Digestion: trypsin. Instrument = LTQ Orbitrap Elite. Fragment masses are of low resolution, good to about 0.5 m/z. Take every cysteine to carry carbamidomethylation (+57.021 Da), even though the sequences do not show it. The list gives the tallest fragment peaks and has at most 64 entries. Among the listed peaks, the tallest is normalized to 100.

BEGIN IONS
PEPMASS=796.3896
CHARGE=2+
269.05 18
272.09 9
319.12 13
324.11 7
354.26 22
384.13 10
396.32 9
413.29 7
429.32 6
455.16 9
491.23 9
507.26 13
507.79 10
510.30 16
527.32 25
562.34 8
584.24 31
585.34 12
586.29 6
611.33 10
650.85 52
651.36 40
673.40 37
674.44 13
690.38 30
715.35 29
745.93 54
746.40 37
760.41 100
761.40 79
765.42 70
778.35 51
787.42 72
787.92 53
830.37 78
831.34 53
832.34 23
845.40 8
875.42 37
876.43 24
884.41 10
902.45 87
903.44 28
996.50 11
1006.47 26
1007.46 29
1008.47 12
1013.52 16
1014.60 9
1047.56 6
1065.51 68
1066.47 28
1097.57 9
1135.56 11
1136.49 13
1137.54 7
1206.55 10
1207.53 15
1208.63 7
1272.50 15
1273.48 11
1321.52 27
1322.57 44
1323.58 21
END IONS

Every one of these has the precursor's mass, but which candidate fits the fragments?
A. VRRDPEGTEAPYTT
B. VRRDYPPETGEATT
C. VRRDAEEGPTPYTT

Option B.

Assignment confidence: 0.99
Assignments: a3 at 384.13 | b4-NH3 at 510.30 | b4 at 527.32 | b11 2+ at 650.85 | b5-NH3 at 673.40 | b5-NH3 isotope at 674.44 | b5 at 690.38 | b7 at 884.41 | y9 at 902.45 | y9 isotope at 903.44 | b8-NH3 at 996.50 | b8 at 1013.52 | b8 isotope at 1014.60 | y10-H2O at 1047.56 | y10 at 1065.51 | y10 isotope at 1066.47 | b9-NH3 at 1097.57